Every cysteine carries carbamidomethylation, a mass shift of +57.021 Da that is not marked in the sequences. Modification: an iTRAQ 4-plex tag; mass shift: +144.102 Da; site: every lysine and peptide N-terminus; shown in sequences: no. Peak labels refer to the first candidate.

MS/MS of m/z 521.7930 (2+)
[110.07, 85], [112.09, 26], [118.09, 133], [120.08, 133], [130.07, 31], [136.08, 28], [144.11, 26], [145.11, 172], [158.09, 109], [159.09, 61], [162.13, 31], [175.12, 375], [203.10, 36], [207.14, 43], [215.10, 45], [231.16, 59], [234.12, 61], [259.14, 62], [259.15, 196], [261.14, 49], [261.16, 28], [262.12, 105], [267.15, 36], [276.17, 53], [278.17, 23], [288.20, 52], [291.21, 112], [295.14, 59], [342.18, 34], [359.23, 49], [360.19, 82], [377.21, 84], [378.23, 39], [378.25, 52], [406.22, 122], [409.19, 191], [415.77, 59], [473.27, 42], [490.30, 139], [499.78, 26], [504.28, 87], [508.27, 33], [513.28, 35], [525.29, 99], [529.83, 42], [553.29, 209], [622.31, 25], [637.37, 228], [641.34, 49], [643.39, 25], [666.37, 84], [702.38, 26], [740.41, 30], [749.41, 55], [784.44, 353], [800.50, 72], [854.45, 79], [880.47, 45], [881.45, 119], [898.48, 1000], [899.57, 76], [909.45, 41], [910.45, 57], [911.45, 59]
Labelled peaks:
- 175.12: y1 +R
- 276.17: y2 +T
- 377.21: y3 +T
- 490.30: y4 +L
- 637.37: y5 +F
- 784.44: y6 +F
- 259.15: b1 +N
- 406.22: b2 +F
- 553.29: b3 +F
- 666.37: b4 +L
- 158.09: y1-17
- 259.14: y2-17
- 360.19: y3-17
- 473.27: y4-17
- 749.41: b5-18
- 231.16: a1
- 378.23: a2
- 525.29: a3
- 513.28: precursor-17^2+
- 203.10: internal TT
- 261.16: internal FL
- 267.15: internal FF-28
- 295.14: internal FF
- 112.09: immonium R-17
- 120.08: immonium F
- 145.11: cleaved tag
Possible identities:
1. NFFLTTR: very high
Theoretical neutral mass: 1041.5729 Da; Intensity explained: 48%; Cleavages seen: 6 of 6

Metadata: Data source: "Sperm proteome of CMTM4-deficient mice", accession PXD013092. Sample origin: Mus musculus. Sample details: material: sperm; itraq mix: Cmtm4 knockout and wild type. The peptides result from digestion with trypsin. Tandem mass spectra were obtained on Q Exactive.